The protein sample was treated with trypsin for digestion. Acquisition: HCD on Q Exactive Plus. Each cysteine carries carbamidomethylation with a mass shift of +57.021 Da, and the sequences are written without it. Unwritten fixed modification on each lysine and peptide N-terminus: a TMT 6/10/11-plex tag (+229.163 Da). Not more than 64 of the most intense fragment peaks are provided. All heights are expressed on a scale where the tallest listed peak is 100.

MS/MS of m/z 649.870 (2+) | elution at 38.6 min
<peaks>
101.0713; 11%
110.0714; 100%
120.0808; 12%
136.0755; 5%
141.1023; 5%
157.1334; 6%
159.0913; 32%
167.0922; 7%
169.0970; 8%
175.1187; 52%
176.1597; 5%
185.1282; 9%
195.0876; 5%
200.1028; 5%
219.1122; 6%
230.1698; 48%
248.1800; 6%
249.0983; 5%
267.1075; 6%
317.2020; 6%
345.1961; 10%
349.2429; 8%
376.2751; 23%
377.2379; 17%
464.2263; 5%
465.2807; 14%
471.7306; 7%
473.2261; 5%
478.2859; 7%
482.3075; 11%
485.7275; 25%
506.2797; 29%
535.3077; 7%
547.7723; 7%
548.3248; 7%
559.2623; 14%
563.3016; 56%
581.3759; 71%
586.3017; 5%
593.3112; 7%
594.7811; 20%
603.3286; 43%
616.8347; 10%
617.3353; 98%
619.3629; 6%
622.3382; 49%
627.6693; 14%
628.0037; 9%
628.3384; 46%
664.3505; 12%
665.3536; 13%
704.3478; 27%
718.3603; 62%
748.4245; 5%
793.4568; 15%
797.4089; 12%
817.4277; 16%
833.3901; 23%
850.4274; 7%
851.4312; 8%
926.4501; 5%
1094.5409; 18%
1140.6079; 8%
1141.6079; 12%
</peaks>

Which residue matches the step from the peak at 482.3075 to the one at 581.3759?
The step is 99.0684; valine (V) has residue mass 99.0684 and matches it.

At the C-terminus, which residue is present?
Arginine, written R.

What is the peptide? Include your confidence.
FEPDVPPIR
Probability: 99%
Also possible: none in contention

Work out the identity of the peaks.
175.1187 -> y1 +R | 482.3075 -> y4 +PPI | 581.3759 -> y5 +V | 793.4568 -> y7 +PD | 377.2379 -> b1 +F | 506.2797 -> b2 +E | 603.3286 -> b3 +P | 718.3603 -> b4 +D | 817.4277 -> b5 +V | 465.2807 -> y4-NH3 | 349.2429 -> a1 | 478.2859 -> a2 | 120.0808 -> imm(F) | 230.1698 -> whole tag
Another precursor seems to contribute: DMLDEHFALAQPAEGHPMLSR (4+, m/z 649.32): 704.3478 -> b4 | 797.4089 -> y7 | 833.3901 -> b5 | 926.4501 -> y8 | 1094.5409 -> y10